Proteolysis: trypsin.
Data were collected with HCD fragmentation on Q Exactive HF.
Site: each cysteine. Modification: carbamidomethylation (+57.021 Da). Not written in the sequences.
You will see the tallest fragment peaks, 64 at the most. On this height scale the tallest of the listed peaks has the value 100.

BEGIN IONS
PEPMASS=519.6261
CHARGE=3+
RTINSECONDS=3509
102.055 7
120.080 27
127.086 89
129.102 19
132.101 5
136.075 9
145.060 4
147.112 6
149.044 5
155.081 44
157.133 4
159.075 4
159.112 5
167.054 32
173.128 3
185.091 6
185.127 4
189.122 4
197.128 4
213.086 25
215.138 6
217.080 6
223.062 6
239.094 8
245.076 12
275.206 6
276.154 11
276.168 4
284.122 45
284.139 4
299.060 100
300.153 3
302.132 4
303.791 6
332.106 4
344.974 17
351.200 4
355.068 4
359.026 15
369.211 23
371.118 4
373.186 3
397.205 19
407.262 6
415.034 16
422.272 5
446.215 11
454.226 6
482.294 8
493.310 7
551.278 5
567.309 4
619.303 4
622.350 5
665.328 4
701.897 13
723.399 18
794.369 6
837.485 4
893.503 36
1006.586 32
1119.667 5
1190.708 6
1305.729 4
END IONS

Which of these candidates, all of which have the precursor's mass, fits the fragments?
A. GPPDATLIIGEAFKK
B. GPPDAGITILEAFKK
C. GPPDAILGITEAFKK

C, which is GPPDAILGITEAFKK.

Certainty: 0.99
Ions assigned: 102.055: immonium E | 120.080: immonium F | 127.086: a2 | 129.102: y1-18 | 147.112: y1 | 155.081: b2 | 275.206: y2 | 284.122: internal PDA | 300.153: internal DAI | 302.132: internal TEA | 397.205: internal PDAI | 422.272: y3 | 493.310: y4 | 551.278: b6 | 567.309: internal PDAILG | 622.350: y5 | 701.897: y13^2 | 723.399: y6 | 893.503: y8 | 1006.586: y9 | 1119.667: y10 | 1190.708: y11 | 1305.729: y12